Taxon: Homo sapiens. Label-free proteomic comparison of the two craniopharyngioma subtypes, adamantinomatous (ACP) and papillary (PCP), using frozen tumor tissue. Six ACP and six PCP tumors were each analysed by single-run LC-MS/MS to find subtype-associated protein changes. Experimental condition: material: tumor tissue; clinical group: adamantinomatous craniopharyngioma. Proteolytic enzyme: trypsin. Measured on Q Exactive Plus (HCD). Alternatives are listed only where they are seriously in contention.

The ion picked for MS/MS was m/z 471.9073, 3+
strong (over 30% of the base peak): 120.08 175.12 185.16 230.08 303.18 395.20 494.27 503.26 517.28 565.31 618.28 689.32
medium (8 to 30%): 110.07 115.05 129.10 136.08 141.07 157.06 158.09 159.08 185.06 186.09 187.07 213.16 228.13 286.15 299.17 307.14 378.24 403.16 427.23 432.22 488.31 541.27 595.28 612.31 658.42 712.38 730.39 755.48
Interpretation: ANLQNAIADAEQR
Match confidence: 99%
Formula: C57H96N20O22
Calculated monoisotopic mass: 1412.7008 Da
Mass error: -0.5 ppm
Bond coverage: 11 of 12
Protein: Keratin, type II cytoskeletal 5 (KRT5, P13647)
Position in protein: 408-420
Order not shown by the fragments: A1-N2
Fragment annotation: 158.09 a2, 159.08 internal AD-CO, 175.12 y1, 186.09 b2, 187.07 internal AD, 228.13 internal NL, 286.15 y2-NH3, 299.17 b3, 303.18 y2, 427.23 b4, 432.22 y3, 503.26 y4, 541.27 b5, 595.28 b6-NH3, 612.31 b6, 618.28 y5, 689.32 y6